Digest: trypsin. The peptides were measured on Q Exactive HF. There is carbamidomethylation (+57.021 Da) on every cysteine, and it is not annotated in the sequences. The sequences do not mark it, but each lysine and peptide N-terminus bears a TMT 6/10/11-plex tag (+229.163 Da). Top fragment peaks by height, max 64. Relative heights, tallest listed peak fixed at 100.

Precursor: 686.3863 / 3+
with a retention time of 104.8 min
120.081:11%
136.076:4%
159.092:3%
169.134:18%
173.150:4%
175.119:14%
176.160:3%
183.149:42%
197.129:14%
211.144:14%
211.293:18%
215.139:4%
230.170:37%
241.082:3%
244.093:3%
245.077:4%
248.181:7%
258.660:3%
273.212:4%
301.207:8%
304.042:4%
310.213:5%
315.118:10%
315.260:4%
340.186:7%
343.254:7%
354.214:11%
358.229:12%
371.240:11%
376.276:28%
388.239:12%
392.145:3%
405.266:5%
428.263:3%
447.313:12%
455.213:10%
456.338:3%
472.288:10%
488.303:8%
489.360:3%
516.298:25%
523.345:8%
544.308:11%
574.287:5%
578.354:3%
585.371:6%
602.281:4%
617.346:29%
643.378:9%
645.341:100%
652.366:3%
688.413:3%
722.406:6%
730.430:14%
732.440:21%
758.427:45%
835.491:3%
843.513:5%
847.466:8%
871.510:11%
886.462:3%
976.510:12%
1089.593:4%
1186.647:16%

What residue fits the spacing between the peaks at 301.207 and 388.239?
The gap is 87.032, which matches serine (S), residue mass 87.032.

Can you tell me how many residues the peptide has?
Residues: 16.

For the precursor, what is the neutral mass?
The calculation (m/z − 1.00728) × 3 returns 2056.137 Da.

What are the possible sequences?
ASQELIPIEDFITPVR [0.99]

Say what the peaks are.
immonium F 120.081, int(PV-CO) 169.134, y1 175.119, int(IP-CO) 183.149, int(PV) 197.129, int(IP) 211.144, int(IT) 215.139, tag ion 230.170, int(ED) 245.077, a1 273.212, b1 301.207, int(PIE) 340.186, y3-NH3 354.214, y3 371.240, b2 388.239, int(EDF) 392.145, int(PIED) 455.213, y4 472.288, a3 488.303, b3 516.298, y5 585.371, int(PIEDF) 602.281, a4 617.346, b4 645.341, a5 730.430, y6 732.440, b5 758.427, a6 843.513, y7 847.466, b6 871.510, y8 976.510, y9 1089.593, y10 1186.647
Probably mixed in: QWVDQSSPVLLDNPVLGSMAK [z=4] - y1 376.276, y2 447.313, b2 544.308, y3 578.354, b3 643.378, y5 722.406, y6 835.491, b5 886.462